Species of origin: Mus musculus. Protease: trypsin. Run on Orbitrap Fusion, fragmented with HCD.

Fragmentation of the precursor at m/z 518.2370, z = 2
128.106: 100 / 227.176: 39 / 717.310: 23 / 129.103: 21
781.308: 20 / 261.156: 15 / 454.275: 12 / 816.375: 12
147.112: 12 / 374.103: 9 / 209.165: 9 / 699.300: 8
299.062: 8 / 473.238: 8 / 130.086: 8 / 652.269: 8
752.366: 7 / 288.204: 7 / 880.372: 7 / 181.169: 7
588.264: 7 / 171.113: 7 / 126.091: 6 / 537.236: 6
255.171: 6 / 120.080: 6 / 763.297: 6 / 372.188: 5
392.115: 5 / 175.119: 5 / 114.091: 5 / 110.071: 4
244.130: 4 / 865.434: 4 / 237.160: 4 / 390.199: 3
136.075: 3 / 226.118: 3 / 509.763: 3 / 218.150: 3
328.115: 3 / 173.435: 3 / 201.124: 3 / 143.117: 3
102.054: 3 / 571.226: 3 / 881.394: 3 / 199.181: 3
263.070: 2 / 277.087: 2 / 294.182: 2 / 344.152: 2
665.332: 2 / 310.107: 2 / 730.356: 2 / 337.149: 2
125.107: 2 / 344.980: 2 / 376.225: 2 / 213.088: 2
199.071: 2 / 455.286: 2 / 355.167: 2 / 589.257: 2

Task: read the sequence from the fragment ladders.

The 2+ precursor at m/z 518.2370 corresponds to a neutral mass of 1034.459 Da.

y ions read from the C-terminal end; the starting point is water plus a proton (19.018):
y1 147.112: +128.094 = K
y2 261.156: +114.044 = N
y3 390.199: +129.043 = E
y4 537.236: +147.037 = M(+15.99)
y5 652.269: +115.033 = D
y6 781.308: +129.039 = E
y7 880.372: +99.064 = V
Delta mass, final y ion to intact peptide (MH+): 155.09 = L/I with the terminal +42.01

[Acetyl]-LVEDM[Oxidation]ENK matches; calculated mass 1034.459 Da. The masses do not tell L from I, so that choice is not read from the ladders.

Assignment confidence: 0.85
Fragment assignments: 102.054 (immonium E), 128.106 (a1), 129.103 (y1-H2O), 130.086 (y1-NH3), 147.112 (y1), 227.176 (a2), 237.160 (b2-H2O), 244.130 (y2-NH3), 255.171 (b2), 261.156 (y2), 263.070 (internal DM[Oxidation]), 277.087 (internal M[Oxidation]E), 372.188 (y3-H2O), 374.103 (internal EDM[Oxidation]-H2O), 390.199 (y3), 392.115 (internal EDM[Oxidation]), 473.238 (y4-CH4SO), 537.236 (y4), 588.264 (y5-CH4SO), 652.269 (y5), 717.310 (y6-CH4SO), 763.297 (y6-H2O), 781.308 (y6), 816.375 (y7-CH4SO), 880.372 (y7)